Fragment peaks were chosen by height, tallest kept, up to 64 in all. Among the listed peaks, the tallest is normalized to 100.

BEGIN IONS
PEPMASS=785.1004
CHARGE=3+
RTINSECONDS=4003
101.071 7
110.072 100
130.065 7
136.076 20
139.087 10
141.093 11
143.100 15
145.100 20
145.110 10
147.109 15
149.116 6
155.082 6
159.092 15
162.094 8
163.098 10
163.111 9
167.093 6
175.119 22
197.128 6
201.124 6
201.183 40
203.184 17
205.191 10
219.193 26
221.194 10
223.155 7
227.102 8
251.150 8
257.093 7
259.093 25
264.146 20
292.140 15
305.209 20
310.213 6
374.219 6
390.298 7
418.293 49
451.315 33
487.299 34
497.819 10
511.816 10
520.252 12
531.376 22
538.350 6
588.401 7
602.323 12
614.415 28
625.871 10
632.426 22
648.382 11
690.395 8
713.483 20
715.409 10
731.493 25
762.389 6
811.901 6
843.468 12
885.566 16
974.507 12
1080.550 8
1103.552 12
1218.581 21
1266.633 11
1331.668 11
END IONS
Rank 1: [iTRAQ8plex]-ILTVPGHLDEMQLDIQAR, near certain, 99%
Modifications: an iTRAQ 8-plex tag on the N-terminus; Formula: C96[13C]7H173N28[15N]O31S; Calculated mass: 2352.2778 Da; Share of listed intensity explained: 55%; Bonds covered: 15 of 17; Observed mass: 2352.279 Da; Cleavage: one end was not made by the enzyme; Order not shown by the fragments: P5-G6, Q16-A17
Ions assigned:
immonium Q 101.071
immonium H 110.072
int(PG) 155.082
y1 175.119
int(VP) 197.128
int(TV) 201.124
int(HL-28) 223.155
int(HL) 251.150
int(PGH) 292.140
y3 374.219
a1 390.298
b1 418.293
y4 487.299
b7^2+ 511.816
int(PGHLD) 520.252
b2 531.376
y5 602.323
b3-18 614.415
b9^2+ 625.871
b3 632.426
b10^2+ 690.395
b4-18 713.483
y6 715.409
b4 731.493
y14^2+ 811.901
y7 843.468
b6 885.566
y8 974.507
y9 1103.552
y10 1218.581
y11 1331.668

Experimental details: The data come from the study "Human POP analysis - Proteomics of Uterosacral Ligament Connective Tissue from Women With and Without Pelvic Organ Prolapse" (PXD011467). The sample was sourced from Homo sapiens. Conditions of this sample: material: uterosacral ligament connective tissue. Digestion protease: trypsin. Acquisition was done on Q Exactive.